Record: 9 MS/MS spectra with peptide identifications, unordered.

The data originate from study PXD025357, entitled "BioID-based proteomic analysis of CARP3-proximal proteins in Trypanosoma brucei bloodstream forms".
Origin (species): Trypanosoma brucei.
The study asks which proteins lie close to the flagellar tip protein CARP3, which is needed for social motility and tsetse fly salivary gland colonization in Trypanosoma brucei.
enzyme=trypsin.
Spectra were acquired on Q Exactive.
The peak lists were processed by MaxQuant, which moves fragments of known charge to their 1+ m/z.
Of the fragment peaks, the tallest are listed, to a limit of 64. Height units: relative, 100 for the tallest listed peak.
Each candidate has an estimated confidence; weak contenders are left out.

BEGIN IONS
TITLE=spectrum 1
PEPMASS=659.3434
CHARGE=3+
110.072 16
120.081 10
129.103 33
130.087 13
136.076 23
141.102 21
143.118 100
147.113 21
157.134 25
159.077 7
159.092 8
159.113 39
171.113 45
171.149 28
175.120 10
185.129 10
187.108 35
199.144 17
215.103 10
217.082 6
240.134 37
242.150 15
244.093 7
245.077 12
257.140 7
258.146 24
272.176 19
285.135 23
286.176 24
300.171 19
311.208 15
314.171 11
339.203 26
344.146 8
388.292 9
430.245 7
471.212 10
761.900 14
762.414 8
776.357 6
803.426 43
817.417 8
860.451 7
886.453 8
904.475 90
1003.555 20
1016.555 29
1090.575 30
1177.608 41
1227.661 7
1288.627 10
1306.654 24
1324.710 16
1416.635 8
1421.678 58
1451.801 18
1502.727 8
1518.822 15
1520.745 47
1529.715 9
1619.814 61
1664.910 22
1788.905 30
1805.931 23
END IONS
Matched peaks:
129.10 y1-H2O
130.09 y1-NH3
143.12 a2
147.11 y1
159.08 int(TG)
159.11 int(SV-CO)
171.11 b2
171.15 int(VV-CO)
187.11 int(SV)
199.14 int(VV)
215.10 int(VD)
217.08 int(ES)
240.13 b3-H2O
244.09 int(EN)
245.08 int(DE)
258.15 b3
286.18 int(SVV)
314.17 int(VVD)
339.20 b4-H2O
344.15 int(VDE)
388.29 y3
803.43 y7
886.45 b9
904.48 y8
1090.58 y10
1177.61 y11
1306.65 y12
1421.68 y13
1502.73 y14-H2O
1520.75 y14
1619.81 y15
1805.93 y17
Rank 1: GLSVVVDESSVTGENDLKK
Match confidence: 99%
Alternative assignments: none
PTMs: none
Share of listed intensity explained: 67%

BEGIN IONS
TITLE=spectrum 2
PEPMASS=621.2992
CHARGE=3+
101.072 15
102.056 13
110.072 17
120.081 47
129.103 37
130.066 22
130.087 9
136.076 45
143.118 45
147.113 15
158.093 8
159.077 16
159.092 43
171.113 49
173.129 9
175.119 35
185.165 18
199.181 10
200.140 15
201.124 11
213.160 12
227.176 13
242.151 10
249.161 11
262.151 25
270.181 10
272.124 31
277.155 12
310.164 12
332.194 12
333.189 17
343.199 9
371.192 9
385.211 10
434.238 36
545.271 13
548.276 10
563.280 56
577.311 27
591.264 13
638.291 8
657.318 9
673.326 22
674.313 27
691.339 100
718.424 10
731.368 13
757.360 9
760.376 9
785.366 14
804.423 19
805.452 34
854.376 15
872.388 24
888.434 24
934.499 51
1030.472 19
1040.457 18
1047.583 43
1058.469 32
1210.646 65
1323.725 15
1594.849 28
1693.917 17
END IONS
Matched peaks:
101.07 Imm-Q
102.06 Imm-E
110.07 Imm-H
120.08 Imm-F
158.09 y1-NH3
159.08 b2
159.09 Imm-W
175.12 y1
242.15 int(LQ)
262.15 y2
333.19 y3
371.19 int(LQE)
434.24 y4
545.27 y5-H2O
563.28 y5
638.29 b7
673.33 y6-H2O
674.31 y6-NH3
691.34 y6
757.36 a8
785.37 b8
804.42 y7
854.38 b9-H2O
872.39 b9
1030.47 a10
1040.46 b10-H2O
1058.47 b10
Rank 1: GTGVHEGFSWLQETASR
Match confidence: 99%
Alternative assignments: none
PTMs: none
Share of listed intensity explained: 46%
From protein: ADP-ribosylation factor-like protein 6 (Tb08.5H5.790, Q57UH8)
Position in protein: 163-179

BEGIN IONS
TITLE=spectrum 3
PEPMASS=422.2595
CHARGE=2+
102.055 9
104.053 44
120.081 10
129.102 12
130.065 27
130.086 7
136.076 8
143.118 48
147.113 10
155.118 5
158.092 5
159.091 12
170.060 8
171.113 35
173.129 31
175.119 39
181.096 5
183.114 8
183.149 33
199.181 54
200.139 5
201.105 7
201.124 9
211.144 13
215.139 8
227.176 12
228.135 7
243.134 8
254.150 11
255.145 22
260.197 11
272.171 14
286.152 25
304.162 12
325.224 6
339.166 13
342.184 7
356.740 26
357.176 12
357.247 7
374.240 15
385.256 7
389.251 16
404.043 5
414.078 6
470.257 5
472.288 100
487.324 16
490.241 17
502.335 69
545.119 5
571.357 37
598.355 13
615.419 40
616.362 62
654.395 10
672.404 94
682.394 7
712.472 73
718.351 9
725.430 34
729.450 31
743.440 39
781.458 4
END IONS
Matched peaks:
104.05 Imm-M
158.09 y1-NH3
175.12 y1
201.11 a2
342.18 b3
356.74 y6^2+
389.25 y3
502.34 y4
615.42 y5
712.47 y6
Rank 1: MPILTIR
Match confidence: 90%
Alternative assignments: none
PTMs: none
Share of listed intensity explained: 24%
From protein: Dynein heavy chain, putative (Tb11.02.0760, Q386I6)
Position in protein: 4597-4603
Looks chimeric with: VATVSLPR/2 at m/z 421.76, with b2 171.11, y2 272.17, y3 385.26, y4 472.29, y5 571.36, y6 672.40, y7 743.44

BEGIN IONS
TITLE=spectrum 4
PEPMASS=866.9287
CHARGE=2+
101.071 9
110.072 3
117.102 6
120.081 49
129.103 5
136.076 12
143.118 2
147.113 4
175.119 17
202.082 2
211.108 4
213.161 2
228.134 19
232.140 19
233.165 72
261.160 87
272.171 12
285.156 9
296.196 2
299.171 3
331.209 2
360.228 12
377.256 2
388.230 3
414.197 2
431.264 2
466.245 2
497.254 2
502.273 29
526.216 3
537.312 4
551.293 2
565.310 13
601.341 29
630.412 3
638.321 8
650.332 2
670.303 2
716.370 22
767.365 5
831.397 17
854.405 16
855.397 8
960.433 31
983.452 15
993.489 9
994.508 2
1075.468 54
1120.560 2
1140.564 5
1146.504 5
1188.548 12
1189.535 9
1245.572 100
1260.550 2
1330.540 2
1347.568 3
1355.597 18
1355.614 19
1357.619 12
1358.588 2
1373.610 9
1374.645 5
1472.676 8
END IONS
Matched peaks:
101.07 Imm-Q
120.08 Imm-F
175.12 y1
213.16 int(IV)
228.13 int(VQ)
232.14 y2
233.17 a2
261.16 b2
285.16 int(VQG)
299.17 int(QGL)
331.21 y3
360.23 b3
414.20 int(QGLD)
502.27 y5
601.34 y6
716.37 y7
831.40 y8
960.43 y9
1075.47 y10
1188.55 y11
1245.57 y12
1355.61 y13-H2O
Rank 1: FIVQGLDEDDVGNVGR
Match confidence: 99%
Alternative assignments: none
PTMs: none
Share of listed intensity explained: 72%
From protein: Proteasome regulatory non-ATPase subunit 11 (Tb10.70.4510, Q38BU2)
Position in protein: 258-273

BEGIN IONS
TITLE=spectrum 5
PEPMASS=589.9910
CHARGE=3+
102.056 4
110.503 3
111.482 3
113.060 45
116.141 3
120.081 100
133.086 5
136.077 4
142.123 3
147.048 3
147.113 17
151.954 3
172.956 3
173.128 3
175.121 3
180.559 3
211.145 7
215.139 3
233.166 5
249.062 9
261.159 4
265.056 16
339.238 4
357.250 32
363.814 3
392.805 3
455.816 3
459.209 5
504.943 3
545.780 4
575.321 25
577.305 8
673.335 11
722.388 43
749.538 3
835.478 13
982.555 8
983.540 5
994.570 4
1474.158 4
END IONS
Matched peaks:
102.06 Imm-E
120.08 Imm-F
147.11 y1
211.15 int(PI)
215.14 b2
233.17 int(IF-CO)
261.16 int(IF)
339.24 y3-H2O
357.25 y3
459.21 int(SLEE)
575.32 y5
673.34 b6
722.39 y6
835.48 y7
982.56 y8
Rank 1: ITSLEEIFLFSMPIK
Match confidence: 99%
Alternative assignments: none
PTMs: none
Share of listed intensity explained: 65%
From protein: Small ribosomal subunit protein uS5 (Tb10.61.1960, Q388D3)
Position in protein: 58-72

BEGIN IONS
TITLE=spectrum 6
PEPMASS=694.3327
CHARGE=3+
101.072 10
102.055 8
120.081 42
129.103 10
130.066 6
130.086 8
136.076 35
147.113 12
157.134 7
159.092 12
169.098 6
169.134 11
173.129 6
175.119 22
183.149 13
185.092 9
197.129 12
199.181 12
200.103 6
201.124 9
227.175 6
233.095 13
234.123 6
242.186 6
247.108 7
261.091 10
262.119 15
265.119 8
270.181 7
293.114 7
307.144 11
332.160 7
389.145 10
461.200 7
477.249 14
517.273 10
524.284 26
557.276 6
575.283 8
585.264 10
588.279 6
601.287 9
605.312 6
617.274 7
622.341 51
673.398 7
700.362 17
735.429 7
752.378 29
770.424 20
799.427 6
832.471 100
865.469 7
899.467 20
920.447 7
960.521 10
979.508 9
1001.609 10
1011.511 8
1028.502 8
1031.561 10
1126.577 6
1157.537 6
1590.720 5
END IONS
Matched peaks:
102.06 Imm-E
120.08 Imm-F
136.08 Imm-Y
175.12 y1
332.16 int(PAY)
524.28 y4
575.28 b6-H2O
770.42 y6
899.47 y7
1028.50 y8
1157.54 y9
Rank 1: TSGAYLPAYEEEFVSYVR
Match confidence: 90%
Alternative assignments: none
PTMs: none
Share of listed intensity explained: 25%
From protein: Major vault protein (Tb927.5.4460, Q57Z03)
Position in protein: 201-218

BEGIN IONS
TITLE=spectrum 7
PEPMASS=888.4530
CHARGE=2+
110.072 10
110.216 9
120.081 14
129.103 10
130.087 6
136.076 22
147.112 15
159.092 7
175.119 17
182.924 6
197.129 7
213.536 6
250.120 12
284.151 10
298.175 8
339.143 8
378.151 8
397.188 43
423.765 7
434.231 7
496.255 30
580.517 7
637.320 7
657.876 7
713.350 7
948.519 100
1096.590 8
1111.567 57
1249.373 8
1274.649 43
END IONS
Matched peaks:
120.08 Imm-F
136.08 Imm-Y
159.09 Imm-W
175.12 y1
197.13 b2-H2O
298.18 b3-H2O
637.32 y5
948.52 y8
1111.57 y9
1274.65 y10
Rank 1: LTTWYYPTILFSDR
Match confidence: 90%
Alternative assignments: none
PTMs: none
Share of listed intensity explained: 56%
From protein: Intraflagellar transport protein 80 (Tb10.61.1560, Q388A9)
Position in protein: 538-551

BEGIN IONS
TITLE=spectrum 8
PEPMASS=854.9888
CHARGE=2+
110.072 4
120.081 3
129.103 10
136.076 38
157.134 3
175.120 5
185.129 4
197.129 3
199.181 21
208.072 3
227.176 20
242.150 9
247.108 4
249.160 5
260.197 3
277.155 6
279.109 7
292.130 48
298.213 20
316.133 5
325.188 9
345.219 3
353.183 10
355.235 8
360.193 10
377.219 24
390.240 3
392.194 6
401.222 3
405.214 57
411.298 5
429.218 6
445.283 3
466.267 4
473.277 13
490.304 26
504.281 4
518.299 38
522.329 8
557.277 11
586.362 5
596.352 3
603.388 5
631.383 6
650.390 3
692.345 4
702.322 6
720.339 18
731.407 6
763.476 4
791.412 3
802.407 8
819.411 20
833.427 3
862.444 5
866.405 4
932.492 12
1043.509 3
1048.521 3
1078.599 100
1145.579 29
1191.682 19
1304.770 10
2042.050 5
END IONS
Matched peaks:
129.10 y1-H2O
136.08 Imm-Y
199.18 int(IL-CO)
227.18 int(IL)
242.15 int(LQ)
249.16 int(YI-CO)
260.20 y2
277.16 int(YI)
292.13 b3
316.13 int(PSM)
377.22 a4
390.24 int(YIL)
405.21 b4
429.22 int(IPSM)
490.30 a5
504.28 int(LQYV)
518.30 b5
522.33 y4
557.28 int(PSMLQ)
603.39 a6
631.38 b6
650.39 y5
720.34 int(PSMLQY)
763.48 y6
1078.60 y9
1191.68 y10
1304.77 y11
Rank 1: GAYILIPSMLQYVIK
Match confidence: 99%
Alternative assignments: none
PTMs: none
Share of listed intensity explained: 67%

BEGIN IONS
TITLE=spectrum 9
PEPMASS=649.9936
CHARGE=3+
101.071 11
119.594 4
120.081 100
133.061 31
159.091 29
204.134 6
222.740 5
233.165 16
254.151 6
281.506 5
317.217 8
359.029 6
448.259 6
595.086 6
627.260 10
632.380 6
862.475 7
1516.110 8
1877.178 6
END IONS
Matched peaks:
101.07 Imm-Q
120.08 Imm-F
204.13 y2
233.17 a2
317.22 y3
448.26 y4
632.38 y6
862.48 y8
Rank 1: IFMSNFFAQTEALMIGK
Match confidence: 90%
Alternative assignments: none
PTMs: none
Share of listed intensity explained: 58%